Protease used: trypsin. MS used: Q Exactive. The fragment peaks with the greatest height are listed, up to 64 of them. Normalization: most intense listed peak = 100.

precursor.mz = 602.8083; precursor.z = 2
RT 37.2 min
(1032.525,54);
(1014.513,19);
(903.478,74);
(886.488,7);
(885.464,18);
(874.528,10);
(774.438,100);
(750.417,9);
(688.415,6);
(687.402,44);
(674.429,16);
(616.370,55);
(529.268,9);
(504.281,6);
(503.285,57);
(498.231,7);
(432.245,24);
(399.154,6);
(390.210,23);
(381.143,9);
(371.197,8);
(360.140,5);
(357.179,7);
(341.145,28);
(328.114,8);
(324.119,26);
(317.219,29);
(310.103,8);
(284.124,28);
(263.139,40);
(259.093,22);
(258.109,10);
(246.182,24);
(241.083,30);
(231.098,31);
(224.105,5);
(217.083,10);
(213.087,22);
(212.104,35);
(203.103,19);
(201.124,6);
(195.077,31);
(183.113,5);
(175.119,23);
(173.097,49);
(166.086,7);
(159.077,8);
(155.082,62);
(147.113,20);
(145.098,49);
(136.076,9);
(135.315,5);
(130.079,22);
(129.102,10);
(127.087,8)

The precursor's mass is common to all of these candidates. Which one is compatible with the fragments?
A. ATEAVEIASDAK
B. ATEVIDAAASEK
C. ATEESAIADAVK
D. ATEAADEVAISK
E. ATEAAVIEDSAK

It's C: ATEESAIADAVK. Ion types: b and y; matched: 3 for A, 3 for B, 10 for C, 3 for D and 3 for E.

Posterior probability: 0.99
Peak identities: 129.102 -> y1-H2O; 145.098 -> a2; 147.113 -> y1; 155.082 -> b2-H2O; 159.077 -> internal-SA; 203.103 -> internal-TE-CO; 213.087 -> internal-TE-H2O; 217.083 -> internal-ES; 231.098 -> internal-TE; 241.083 -> internal-EE-H2O; 246.182 -> y2; 258.109 -> internal-ADA; 259.093 -> internal-EE; 284.124 -> b3-H2O; 317.219 -> y3; 357.179 -> internal-ADAV; 360.140 -> internal-TEE; 432.245 -> y4; 503.285 -> y5; 616.370 -> y6; 687.402 -> y7; 774.438 -> y8; 885.464 -> y9-H2O; 903.478 -> y9; 1014.513 -> y10-H2O; 1032.525 -> y10